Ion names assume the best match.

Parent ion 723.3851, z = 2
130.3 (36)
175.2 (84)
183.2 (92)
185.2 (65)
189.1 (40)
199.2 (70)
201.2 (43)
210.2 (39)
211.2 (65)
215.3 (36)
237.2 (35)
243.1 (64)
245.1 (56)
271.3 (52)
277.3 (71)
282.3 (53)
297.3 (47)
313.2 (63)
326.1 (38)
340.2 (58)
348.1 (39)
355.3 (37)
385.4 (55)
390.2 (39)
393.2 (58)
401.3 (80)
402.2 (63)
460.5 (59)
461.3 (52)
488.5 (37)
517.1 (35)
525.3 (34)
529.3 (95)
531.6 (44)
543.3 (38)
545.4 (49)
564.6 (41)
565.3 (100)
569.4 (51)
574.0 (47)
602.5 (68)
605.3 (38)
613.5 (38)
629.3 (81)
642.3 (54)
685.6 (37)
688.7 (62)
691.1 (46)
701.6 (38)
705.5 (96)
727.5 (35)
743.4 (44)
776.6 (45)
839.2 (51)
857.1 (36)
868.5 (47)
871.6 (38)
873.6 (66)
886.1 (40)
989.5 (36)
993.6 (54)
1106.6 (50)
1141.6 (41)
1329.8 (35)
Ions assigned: y1+ +R at 175.2; y4+ +ELN at 531.6; y6+ +AV at 701.6; y8+ +EY at 993.6; y9+ +L at 1106.6; y10++ +P at 602.5; b2+ +EL at 243.1; b3+ +P at 340.2; a2+ at 215.3
Peptide call: ELPLEYAVELNR
Estimated probability: 99%
Modified residues: none
Formula: C65H104N16O21
Calculated monoisotopic mass: 1444.7562 Da
Matched intensity: 15%
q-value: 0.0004
From protein: Fe-S cluster assembly protein SufB (DR_2106, Q9RSL8)
Position in protein: 446-457
Measured neutral mass: 1444.756 Da
Order not fixed by the main ion series: E1-L2, E5-Y6, A7-V8, E9-N11

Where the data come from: Proteins were digested with trypsin. Spectra were acquired by HCD fragmentation. Fragments were measured at unit resolution, so match them within 0.5 m/z.